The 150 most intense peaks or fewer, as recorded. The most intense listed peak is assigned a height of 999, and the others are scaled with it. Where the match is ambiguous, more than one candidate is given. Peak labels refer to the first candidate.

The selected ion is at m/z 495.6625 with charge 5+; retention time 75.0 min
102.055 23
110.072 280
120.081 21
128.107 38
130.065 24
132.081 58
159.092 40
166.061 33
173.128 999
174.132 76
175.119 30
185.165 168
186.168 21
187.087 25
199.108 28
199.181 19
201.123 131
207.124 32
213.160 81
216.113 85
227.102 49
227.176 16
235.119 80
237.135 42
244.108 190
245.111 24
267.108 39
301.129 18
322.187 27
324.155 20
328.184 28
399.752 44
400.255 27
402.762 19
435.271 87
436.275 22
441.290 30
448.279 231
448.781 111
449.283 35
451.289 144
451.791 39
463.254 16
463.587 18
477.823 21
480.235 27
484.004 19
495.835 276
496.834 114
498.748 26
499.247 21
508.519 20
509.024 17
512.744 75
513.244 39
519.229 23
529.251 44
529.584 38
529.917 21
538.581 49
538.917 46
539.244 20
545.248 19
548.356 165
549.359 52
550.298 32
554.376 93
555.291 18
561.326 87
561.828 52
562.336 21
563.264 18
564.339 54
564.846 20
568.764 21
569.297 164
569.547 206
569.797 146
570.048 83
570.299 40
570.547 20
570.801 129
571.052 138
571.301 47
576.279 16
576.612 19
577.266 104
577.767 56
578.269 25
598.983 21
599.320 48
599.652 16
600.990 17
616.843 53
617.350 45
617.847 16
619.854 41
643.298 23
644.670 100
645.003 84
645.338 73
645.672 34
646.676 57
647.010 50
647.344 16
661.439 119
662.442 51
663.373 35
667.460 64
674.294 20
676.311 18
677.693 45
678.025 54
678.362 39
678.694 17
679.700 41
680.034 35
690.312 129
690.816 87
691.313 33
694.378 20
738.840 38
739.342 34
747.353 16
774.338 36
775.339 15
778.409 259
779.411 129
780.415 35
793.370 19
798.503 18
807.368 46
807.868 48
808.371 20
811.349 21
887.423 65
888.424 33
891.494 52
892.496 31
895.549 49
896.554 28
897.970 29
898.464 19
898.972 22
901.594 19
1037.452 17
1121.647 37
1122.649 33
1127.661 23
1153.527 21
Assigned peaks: 102.055 is E immonium, 110.072 is H immonium, 120.081 is F immonium, 159.092 is W immonium, 173.128 is a2, 174.132 is a2 isotope, 175.119 is y1, 199.108 is internal EP-CO, 199.181 is internal IL-CO, 201.123 is b2, 207.124 is internal PH-CO, 216.113 is internal GW-CO, 227.102 is internal EP, 227.176 is internal IL, 235.119 is internal PH, 237.135 is internal VH, 244.108 is internal GW, 245.111 is internal GW isotope, 267.108 is internal HE, 301.129 is internal HY, 322.187 is y2, 324.155 is internal PEP, 399.752 is y6^2, 400.255 is y6^2 isotope, 435.271 is y3, 436.275 is y3 isotope, 448.279 is y7^2, 448.781 is y7^2 isotope, 449.283 is y7^2 2nd isotope, 463.254 is y11^3, 463.587 is y11^3 isotope, 480.235 is internal GWVH, 548.356 is y4, 549.359 is y4 isotope, 561.326 is y9^2, 561.828 is y9^2 isotope, 598.983 is y14^3, 616.843 is y10-H2O^2, 617.350 is y10-H2O^2 isotope, 617.847 is y10-H2O^2 2nd isotope, 644.670 is y15^3, 645.003 is y15^3 isotope, 645.338 is y15^3 2nd isotope, 645.672 is y15^3 3rd isotope, 661.439 is y5, 662.442 is y5 isotope, 677.693 is y16^3, 678.025 is y16^3 isotope, 678.362 is y16^3 2nd isotope, 678.694 is y16^3 3rd isotope, 694.378 is y11^2, 798.503 is y6, 895.549 is y7, 896.554 is y7 isotope, 897.970 is y14^2, 1121.647 is y9, 1122.649 is y9 isotope
Rank 1: SLGWVHYMIHEPEPHILLFR
Assignment confidence: 0.99
Other possibilities: -
Modified residues: none
Formula: C118H172N30O27S
Theoretical neutral mass: 2473.2729 Da
Matched intensity: 47%
Bonds covered: 13 of 19
Observed mass: 2473.276 Da
Order not fixed by the main ion series: S1-L2, G3-W4, Y7-I9, H10-E11, P12-E13

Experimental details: Species: Homo sapiens. Sample details: strain: Jurkat; extract: K-GG peptide immunoprecipitation; method: SILAC triple labelling (light/medium/heavy), basic reversed-phase fractionation; fraction: basic reversed-phase fraction 1. Precursor fragmentation: HCD.